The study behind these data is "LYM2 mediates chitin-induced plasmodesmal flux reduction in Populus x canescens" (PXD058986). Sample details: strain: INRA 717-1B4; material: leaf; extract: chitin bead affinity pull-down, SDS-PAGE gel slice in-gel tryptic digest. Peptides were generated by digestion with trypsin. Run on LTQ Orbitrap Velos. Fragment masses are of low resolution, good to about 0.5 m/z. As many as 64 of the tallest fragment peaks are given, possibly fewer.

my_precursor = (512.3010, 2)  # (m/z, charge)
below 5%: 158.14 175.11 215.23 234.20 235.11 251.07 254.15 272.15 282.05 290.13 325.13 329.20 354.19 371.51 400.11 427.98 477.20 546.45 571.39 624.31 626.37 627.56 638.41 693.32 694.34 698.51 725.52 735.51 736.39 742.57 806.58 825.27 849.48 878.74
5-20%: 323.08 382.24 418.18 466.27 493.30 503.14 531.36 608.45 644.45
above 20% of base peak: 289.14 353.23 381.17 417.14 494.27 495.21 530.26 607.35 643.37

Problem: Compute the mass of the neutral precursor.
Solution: The expression (m/z − 1.00728) × 2 evaluates to 1022.587 Da.

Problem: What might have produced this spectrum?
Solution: [-17.0265]-QGIVLLQNR (high)

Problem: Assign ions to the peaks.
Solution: [(494.27, "b5"), (530.26, "y4"), (417.14, "y3"), (607.35, "b6"), (643.37, "y5"), (381.17, "b4"), (495.21, "b5 isotope"), (289.14, "y2"), (353.23, "a4"), (644.45, "y5 isotope"), (531.36, "y4 isotope"), (608.45, "b6 isotope"), (418.18, "y3 isotope"), (382.24, "b4 isotope"), (466.27, "a5"), (477.20, "b5-NH3"), (400.11, "y3-NH3"), (735.51, "b7"), (272.15, "y2-NH3"), (742.57, "y6"), (175.11, "y1"), (849.48, "b8")]